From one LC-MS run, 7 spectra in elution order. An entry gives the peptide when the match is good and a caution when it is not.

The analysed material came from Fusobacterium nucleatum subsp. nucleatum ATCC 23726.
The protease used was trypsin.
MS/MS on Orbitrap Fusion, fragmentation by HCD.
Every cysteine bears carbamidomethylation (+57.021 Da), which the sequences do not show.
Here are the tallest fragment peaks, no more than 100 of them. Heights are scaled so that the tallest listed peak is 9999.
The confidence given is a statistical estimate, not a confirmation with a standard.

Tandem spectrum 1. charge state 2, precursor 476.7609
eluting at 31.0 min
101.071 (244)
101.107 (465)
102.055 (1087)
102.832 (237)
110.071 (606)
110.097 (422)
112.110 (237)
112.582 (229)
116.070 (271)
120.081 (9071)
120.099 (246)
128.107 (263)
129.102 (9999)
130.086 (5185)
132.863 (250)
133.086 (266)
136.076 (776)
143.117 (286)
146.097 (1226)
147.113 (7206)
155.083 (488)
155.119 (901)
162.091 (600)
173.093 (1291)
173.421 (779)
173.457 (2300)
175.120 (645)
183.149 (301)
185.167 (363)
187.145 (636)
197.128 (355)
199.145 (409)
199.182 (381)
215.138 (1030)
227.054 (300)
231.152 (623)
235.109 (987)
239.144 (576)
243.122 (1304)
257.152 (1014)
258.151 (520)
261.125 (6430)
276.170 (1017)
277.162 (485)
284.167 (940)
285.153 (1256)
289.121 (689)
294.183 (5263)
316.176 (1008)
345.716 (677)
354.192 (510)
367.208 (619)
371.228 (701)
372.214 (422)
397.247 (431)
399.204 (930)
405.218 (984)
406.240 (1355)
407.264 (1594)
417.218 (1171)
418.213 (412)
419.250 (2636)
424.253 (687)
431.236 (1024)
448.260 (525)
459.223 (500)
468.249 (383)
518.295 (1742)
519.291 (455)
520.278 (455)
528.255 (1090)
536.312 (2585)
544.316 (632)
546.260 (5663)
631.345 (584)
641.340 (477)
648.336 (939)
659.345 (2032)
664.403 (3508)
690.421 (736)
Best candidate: [+26.0157]-DFKEIFK
Posterior probability: 90%
Bonds covered: 6 of 6; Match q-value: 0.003; From protein: Galactokinase (galK, Q8RHD0); Position in protein: 8-14; Species: Fusobacterium nucleatum
Peaks accounted for:
101.107	imm K
102.055	imm E
120.081	imm F
129.102	y1-H2O+
130.086	y1-NH3+
147.113	y1+
261.125	a2+
276.170	y2-H2O+
277.162	y2-NH3+
289.121	b2+
294.183	y2+
399.204	b3-H2O+
405.218	int FKE
406.240	y6++
407.264	y3+
417.218	b3+
468.249	prec-NH3++
518.295	y4-H2O+
519.291	y4-NH3+
528.255	b4-H2O+
536.312	y4+
546.260	b4+
631.345	a5+
641.340	b5-H2O+
659.345	b5+
664.403	y5+

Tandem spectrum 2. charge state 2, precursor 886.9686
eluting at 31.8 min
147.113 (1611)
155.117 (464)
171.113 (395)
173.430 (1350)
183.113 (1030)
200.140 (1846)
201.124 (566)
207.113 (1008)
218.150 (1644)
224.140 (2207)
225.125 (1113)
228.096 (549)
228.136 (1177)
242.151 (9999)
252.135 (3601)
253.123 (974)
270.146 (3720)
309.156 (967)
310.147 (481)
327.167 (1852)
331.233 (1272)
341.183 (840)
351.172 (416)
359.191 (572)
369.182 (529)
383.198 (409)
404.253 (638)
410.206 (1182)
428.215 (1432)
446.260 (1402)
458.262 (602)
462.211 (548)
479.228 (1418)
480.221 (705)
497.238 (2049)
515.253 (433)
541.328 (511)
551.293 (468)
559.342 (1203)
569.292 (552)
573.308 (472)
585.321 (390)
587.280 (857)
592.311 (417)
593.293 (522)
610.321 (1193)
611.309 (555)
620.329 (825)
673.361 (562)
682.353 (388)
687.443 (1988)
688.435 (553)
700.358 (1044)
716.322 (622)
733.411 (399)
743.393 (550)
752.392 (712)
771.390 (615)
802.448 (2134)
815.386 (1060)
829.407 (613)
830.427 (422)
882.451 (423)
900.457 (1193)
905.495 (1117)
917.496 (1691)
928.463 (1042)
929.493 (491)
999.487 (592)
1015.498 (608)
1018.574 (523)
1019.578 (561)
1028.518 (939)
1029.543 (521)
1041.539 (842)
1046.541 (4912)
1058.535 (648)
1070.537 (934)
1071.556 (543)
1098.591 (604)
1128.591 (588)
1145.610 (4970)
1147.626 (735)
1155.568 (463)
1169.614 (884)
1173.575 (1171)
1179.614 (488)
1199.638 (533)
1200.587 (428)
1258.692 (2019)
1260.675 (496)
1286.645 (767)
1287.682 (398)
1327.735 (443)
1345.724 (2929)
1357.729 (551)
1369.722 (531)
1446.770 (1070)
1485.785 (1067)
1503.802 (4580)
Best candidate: [+42.0106]-NIGTSLVEDDKLDLAK
Posterior probability: 75%
Other possibilities: something unlisted, 25%
Peaks accounted for:
147.113	y1+
171.113	int IG
200.140	y2-H2O+
201.124	y2-NH3+
218.150	y2+
242.151	a2+
252.135	b2-H2O+
270.146	b2+
309.156	b3-H2O+
327.167	b3+
331.233	y3+
359.191	int IGTS
410.206	b4-H2O+
428.215	b4+
446.260	y4+
497.238	b5-H2O+
515.253	b5+
559.342	y5+
573.308	y10++
610.321	b6-H2O+
611.309	b6-NH3+
673.361	y12++
687.443	y6+
743.393	y14-H2O++
917.496	y8+
1046.541	y9+
1128.591	y10-NH3+
1145.610	y10+
1258.692	y11+
1345.724	y12+
1446.770	y13+
1485.785	y14-H2O+
1503.802	y14+

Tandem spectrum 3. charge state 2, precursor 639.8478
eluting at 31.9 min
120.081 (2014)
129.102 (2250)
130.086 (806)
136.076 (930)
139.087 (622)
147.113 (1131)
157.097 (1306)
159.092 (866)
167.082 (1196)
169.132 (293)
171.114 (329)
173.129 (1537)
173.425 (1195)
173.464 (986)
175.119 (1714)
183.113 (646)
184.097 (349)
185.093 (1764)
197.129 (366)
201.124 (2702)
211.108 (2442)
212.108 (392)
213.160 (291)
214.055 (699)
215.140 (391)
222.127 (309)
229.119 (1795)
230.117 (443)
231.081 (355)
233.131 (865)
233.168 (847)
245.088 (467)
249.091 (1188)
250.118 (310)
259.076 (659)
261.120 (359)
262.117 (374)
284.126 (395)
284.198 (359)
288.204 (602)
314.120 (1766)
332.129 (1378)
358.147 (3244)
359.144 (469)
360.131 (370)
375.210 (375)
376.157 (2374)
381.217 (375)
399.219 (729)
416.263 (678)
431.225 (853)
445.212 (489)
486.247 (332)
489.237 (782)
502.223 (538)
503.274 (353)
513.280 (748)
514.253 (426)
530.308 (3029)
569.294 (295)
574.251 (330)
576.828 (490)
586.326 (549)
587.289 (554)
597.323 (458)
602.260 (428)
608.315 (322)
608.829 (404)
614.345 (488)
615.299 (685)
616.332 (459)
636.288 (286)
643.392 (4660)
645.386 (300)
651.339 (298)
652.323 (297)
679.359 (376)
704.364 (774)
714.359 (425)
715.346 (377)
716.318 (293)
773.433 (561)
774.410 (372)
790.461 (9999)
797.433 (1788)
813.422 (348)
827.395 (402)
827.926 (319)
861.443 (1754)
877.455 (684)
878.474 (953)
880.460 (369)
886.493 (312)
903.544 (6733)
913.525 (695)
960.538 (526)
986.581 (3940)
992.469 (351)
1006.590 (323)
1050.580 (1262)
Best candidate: [+26.0157]-TTM[+15.9949]IFINQIR
Posterior probability: 85%
Other possibilities: something unlisted, 15%
Bonds covered: 8 of 9; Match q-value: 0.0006; From protein: Protein RecA (recA, Q8RFY0); Position in protein: 201-210; Species: Fusobacterium nucleatum
Peaks accounted for:
120.081	imm F
175.119	y1+
201.124	a2+
211.108	b2-H2O+
229.119	b2+
231.081	int TM[+15.9949]-H2O
249.091	int TM[+15.9949]
288.204	y2+
358.147	b3-H2O+
376.157	b3+
416.263	y3+
489.237	b4+
513.280	y4-NH3+
530.308	y4+
643.392	y5+
773.433	y6-NH3+
790.461	y6+
903.544	y7+
986.581	y8-CH4SO+
1050.580	y8+

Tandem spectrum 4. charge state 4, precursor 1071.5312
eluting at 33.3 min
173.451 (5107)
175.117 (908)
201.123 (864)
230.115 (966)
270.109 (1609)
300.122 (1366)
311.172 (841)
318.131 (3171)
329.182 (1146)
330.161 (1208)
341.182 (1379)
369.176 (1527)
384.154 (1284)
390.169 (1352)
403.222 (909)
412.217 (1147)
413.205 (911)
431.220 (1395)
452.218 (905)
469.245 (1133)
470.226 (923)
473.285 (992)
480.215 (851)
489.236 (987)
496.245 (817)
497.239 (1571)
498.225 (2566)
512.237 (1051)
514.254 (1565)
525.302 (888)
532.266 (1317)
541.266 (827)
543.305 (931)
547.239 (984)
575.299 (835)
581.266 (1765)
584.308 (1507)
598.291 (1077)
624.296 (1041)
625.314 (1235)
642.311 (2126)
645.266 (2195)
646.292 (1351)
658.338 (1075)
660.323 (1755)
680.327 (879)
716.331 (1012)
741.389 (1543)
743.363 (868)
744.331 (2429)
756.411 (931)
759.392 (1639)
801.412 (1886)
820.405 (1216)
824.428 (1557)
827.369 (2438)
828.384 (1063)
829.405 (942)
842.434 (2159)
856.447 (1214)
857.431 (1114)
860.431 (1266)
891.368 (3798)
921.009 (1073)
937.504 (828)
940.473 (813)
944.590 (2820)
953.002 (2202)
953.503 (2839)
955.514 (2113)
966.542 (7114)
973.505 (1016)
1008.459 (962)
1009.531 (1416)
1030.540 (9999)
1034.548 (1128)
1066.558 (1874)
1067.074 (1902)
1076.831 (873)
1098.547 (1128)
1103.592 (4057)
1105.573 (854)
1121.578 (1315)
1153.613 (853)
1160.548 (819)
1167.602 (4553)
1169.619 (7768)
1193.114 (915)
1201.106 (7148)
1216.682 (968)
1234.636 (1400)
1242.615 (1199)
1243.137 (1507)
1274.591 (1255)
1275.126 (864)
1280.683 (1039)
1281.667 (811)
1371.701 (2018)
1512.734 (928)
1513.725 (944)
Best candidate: TTDITGAVTLPDGVEMVMPGDN[+0.9840]ITMTVELIHPIAM[+15.9949]EQGLR
Posterior probability: 75%
Other possibilities: TTDITGAVTLPDGVEMVMPGDNITMTVELIHPIAM[+15.9949]EQGLR as its M+1 isotope, 15%
From protein: Elongation factor Tu (tuf, Q8R603); Position in protein: 335-374; Species: Fusobacterium nucleatum
Peaks accounted for under the best match:
175.117	y1+
230.115	int TGA
270.109	int PDG
300.122	b3-H2O+
318.131	b3+
329.182	int TGAV
369.176	int PDGV
403.222	a4+
413.205	b4-H2O+
431.220	b4+
473.285	y4+
498.225	int PDGVE
514.254	b5-H2O+
532.266	b5+
575.299	y10-H2O++
584.308	y10++
642.311	b7-H2O+
660.323	b7+
741.389	b8-H2O+
759.392	b8+
820.405	y7+
842.434	b9-H2O+
860.431	b9+
955.514	b10-H2O+
966.542	y9-CH4SO+
973.505	b10+
1030.540	y9+
1034.548	y18++
1167.602	y10+
1216.682	y11-CH4SO+
1242.615	b13+
1280.683	y11+
1512.734	y27-NH3++

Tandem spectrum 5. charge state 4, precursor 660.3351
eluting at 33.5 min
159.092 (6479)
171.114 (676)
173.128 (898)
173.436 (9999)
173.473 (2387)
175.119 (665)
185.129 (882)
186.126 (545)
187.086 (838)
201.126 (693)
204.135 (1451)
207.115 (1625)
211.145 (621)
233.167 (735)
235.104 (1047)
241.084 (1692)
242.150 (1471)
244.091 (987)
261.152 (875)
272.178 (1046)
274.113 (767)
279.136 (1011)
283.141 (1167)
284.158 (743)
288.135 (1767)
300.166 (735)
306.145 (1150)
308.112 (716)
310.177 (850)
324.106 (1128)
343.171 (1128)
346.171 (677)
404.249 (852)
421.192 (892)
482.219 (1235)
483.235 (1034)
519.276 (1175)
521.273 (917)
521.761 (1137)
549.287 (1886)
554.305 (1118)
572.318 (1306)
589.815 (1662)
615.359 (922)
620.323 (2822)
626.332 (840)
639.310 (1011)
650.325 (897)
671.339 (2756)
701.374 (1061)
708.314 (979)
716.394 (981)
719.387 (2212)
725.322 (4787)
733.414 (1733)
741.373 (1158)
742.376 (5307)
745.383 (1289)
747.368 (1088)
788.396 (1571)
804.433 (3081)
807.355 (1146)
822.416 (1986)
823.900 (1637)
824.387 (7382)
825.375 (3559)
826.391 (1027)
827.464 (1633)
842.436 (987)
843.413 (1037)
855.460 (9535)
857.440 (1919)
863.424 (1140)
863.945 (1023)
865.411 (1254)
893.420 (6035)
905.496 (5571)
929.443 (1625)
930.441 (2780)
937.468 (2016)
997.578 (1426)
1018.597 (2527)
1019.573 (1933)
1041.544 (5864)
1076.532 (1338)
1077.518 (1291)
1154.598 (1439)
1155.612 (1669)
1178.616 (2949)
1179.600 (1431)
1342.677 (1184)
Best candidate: KCFITN[+0.9840]GAVASFYCITAITDKEK
Posterior probability: 55%
Other possibilities: KCFITNGAVASFYCITAITDKEK as its M+1 isotope, 35%
From protein: Acyl-CoA dehydrogenase, C-terminal domain protein (acdA, D5REL3); Position in protein: 152-174; Species: Fusobacterium nucleatum
Peaks accounted for under the best match:
242.150	int AVA
244.091	int N[+0.9840]GA
288.135	int ASF-H2O
306.145	int ASF
404.249	y3+
421.192	int CFI
519.276	y4+
549.287	b4+
589.815	y10++
620.323	y5+
650.325	b5+
671.339	y11++
716.394	y6-NH3+
733.414	y6+
788.396	y13++
804.433	y7+
823.900	y14++
893.420	b8+
905.496	y8+
937.468	y17++
1018.597	y9+
1178.616	y10+

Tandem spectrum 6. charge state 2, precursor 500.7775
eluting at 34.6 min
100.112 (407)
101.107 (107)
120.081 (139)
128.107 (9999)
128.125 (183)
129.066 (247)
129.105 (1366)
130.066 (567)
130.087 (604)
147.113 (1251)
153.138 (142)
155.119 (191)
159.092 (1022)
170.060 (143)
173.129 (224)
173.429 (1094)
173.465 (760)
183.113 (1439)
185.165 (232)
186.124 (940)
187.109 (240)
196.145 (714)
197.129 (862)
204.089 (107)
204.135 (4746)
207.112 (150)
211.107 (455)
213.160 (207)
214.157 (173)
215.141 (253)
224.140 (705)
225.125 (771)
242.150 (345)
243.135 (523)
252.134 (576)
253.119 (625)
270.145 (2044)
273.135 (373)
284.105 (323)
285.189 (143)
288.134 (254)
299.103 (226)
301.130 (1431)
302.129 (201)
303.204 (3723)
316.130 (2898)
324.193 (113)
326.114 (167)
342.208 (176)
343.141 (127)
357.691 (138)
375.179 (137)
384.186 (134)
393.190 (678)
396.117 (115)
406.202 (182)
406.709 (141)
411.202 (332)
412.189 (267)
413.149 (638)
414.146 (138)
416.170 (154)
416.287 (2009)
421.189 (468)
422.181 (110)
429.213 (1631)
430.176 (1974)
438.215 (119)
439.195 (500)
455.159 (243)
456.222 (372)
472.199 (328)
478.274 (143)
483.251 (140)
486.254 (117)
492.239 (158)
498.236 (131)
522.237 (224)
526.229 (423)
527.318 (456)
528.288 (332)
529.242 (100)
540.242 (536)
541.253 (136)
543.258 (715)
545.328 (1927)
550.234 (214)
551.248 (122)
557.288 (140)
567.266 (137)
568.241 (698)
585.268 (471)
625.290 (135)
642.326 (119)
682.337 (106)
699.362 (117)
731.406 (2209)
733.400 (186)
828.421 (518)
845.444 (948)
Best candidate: [+42.0106]-INWEIVGK
Posterior probability: 75%
Other possibilities: something unlisted, 25%
Peaks accounted for:
101.107	imm K
128.107	a1+
130.087	y1-NH3+
147.113	y1+
159.092	imm W
185.165	int IV-CO
186.124	y2-H2O+
187.109	y2-NH3+
204.135	y2+
213.160	int IV
215.141	int EI-CO
225.125	int EI-H2O
242.150	a2+
243.135	int EI
252.134	b2-H2O+
253.119	b2-NH3+
270.145	b2+
273.135	int NW-CO
288.134	int WE-CO
301.130	int NW
303.204	y3+
316.130	int WE
357.691	y6-NH3++
411.202	int WEI-H2O
416.287	y4+
429.213	int WEI
438.215	b3-H2O+
439.195	b3-NH3+
456.222	b3+
527.318	y5-H2O+
543.258	int NWEI
545.328	y5+
568.241	b4-NH3+
585.268	b4+
731.406	y6+
828.421	y7-NH3+
845.444	y7+

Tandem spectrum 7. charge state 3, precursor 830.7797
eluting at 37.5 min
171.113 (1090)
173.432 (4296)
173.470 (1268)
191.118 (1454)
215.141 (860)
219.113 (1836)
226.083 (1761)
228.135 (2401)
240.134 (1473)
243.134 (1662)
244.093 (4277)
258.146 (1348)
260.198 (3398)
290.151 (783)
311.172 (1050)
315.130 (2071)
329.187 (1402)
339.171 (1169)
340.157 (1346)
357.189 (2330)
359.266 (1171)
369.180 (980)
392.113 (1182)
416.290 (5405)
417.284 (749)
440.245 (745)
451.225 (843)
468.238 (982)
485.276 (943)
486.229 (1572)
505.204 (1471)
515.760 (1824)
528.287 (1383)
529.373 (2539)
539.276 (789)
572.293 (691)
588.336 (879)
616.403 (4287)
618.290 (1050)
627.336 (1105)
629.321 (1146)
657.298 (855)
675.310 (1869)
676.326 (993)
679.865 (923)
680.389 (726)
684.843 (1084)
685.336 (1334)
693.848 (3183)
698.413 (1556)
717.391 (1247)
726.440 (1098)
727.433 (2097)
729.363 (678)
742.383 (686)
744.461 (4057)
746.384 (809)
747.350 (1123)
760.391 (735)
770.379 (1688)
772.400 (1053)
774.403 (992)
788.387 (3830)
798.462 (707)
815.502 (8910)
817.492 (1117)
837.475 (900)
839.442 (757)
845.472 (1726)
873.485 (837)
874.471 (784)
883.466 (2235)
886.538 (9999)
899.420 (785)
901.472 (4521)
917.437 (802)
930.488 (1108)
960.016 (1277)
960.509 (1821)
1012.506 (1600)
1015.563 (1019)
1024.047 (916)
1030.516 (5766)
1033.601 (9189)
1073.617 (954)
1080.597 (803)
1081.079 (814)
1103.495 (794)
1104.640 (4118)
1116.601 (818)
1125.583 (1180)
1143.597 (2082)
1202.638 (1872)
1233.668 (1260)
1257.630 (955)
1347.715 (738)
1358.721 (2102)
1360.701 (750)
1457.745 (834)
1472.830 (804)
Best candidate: [+42.0106]-LKDM[+15.9949]ELIELNEAFAAQSLGVIK
Posterior probability: 55%
Other possibilities: something unlisted, 45%
Peaks accounted for:
171.113	int LG
191.118	int AF-CO
215.141	int EL-CO
219.113	int AF
226.083	int NE-H2O
228.135	int LN
240.134	int SLG-H2O
243.134	int EL
244.093	int NE
258.146	int SLG
260.198	y2+
290.151	int AFA
315.130	int NEA
359.266	y3+
392.113	int DM[+15.9949]E
416.290	y4+
515.760	b8++
529.373	y5+
572.293	b9++
616.403	y6+
629.321	b10++
657.298	b5-H2O+
675.310	b5+
684.843	b11-H2O++
685.336	b11-NH3++
693.848	b11++
726.440	y7-H2O+
727.433	y7-NH3+
729.363	b12++
744.461	y7+
760.391	a6+
770.379	b6-H2O+
788.387	b6+
798.462	y8-NH3+
815.502	y8+
837.475	b7-CH4SO+
883.466	b7-H2O+
886.538	y9+
901.472	b7+
1012.506	b8-H2O+
1030.516	b8+
1033.601	y10+
1104.640	y11+
1125.583	b9-H2O+
1143.597	b9+
1233.668	y12+
1257.630	b10+
1347.715	y13+